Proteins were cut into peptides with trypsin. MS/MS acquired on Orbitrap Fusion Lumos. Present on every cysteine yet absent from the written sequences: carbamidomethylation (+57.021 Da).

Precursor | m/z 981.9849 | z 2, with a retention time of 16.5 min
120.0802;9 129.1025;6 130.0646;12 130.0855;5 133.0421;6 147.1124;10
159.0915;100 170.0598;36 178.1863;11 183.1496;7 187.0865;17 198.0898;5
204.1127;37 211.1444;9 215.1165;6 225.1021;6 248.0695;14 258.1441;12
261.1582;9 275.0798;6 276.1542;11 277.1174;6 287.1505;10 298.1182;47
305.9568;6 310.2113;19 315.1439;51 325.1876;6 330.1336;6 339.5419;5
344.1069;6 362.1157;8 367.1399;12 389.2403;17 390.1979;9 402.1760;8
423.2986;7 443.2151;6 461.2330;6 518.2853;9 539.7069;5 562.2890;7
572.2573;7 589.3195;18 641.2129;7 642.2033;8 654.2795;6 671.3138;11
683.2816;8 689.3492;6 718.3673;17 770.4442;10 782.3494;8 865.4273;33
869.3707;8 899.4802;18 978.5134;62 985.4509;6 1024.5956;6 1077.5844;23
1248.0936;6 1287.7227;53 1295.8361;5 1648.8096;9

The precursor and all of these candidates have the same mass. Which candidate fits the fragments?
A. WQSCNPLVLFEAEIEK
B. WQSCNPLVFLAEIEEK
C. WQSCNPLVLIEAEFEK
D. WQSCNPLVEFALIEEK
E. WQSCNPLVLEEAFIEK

WQSCNPLVLFEAEIEK, choice A. b and y ions with a match: 14 for A, 11 for B, 10 for C, 10 for D and 11 for E.

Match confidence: near certain
Peak assignments:
* 147.1124 = y(1)
* 276.1542 = y(2)
* 389.2403 = y(3)
* 518.2853 = y(4)
* 589.3195 = y(5)
* 718.3673 = y(6)
* 865.4273 = y(7)
* 978.5134 = y(8)
* 1077.5844 = y(9)
* 1287.7227 = y(11)
* 1648.8096 = y(14)
* 315.1439 = b(2)
* 402.1760 = b(3)
* 985.4509 = b(8)
* 129.1025 = y(1)-H2O
* 130.0855 = y(1)-NH3
* 258.1441 = y(2)-H2O
* 298.1182 = b(2)-NH3
* 869.3707 = b(7)-NH3
* 287.1505 = a(2)
* 183.1496 = int PL-CO
* 211.1444 = int PL
* 248.0695 = int SC
* 261.1582 = int LF
* 275.0798 = int CN
* 277.1174 = int FE
* 310.2113 = int PLV
* 325.1876 = int NPL
* 423.2986 = int PLVL
* 443.2151 = int EAEI
* 120.0802 = immonium F
* 133.0421 = immonium C(cam)
* 159.0915 = immonium W